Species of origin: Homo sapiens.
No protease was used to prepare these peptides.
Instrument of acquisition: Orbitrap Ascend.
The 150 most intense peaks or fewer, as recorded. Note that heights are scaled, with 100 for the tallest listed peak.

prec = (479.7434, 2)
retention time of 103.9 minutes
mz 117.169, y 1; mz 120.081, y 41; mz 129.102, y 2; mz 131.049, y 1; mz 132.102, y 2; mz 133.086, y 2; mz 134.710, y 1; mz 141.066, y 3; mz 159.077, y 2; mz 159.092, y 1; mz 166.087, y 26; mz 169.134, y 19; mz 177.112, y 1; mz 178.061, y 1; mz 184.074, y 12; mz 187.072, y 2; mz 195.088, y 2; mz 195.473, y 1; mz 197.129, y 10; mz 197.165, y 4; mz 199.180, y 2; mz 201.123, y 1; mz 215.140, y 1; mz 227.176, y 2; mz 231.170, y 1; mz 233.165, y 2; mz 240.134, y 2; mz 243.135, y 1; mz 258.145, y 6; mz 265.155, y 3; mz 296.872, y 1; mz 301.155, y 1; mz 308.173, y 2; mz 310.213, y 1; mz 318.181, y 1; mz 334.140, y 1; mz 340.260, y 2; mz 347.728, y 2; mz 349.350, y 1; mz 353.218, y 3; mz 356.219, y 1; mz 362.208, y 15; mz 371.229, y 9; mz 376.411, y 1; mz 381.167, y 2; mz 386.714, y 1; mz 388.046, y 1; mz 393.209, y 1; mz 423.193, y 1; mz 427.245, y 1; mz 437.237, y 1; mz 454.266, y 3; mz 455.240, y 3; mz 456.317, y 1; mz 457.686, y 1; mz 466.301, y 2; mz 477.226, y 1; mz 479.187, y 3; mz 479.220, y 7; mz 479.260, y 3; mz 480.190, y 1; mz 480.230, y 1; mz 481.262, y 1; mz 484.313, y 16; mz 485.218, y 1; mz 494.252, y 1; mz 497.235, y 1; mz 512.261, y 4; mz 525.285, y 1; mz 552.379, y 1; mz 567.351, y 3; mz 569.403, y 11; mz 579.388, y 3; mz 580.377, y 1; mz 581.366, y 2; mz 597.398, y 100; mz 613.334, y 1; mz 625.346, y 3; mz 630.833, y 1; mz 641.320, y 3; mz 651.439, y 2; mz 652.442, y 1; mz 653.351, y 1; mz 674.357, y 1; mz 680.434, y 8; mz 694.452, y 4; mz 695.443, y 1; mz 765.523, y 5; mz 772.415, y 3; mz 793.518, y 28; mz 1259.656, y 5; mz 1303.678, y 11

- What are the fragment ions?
  120.081 = immonium F | 132.102 = y1 | 159.077 = a2 | 159.092 = immonium W | 187.072 = b2 | 318.181 = y2 | 334.140 = b3 | 386.714 = y6++ | 455.240 = y3 | 494.252 = y4-H2O | 512.261 = y4 | 625.346 = y5 | 772.415 = y6

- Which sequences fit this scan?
  GEFLGHWL
Match confidence: 99%
Likely interfering peptide: KEILIPVF/2 at m/z 479.80, with 166.087 = y1 | 258.145 = b2 | 265.155 = y2 | 362.208 = y3 | 371.229 = b3 | 484.313 = b4 | 597.398 = b5 | 694.452 = b6 | 793.518 = b7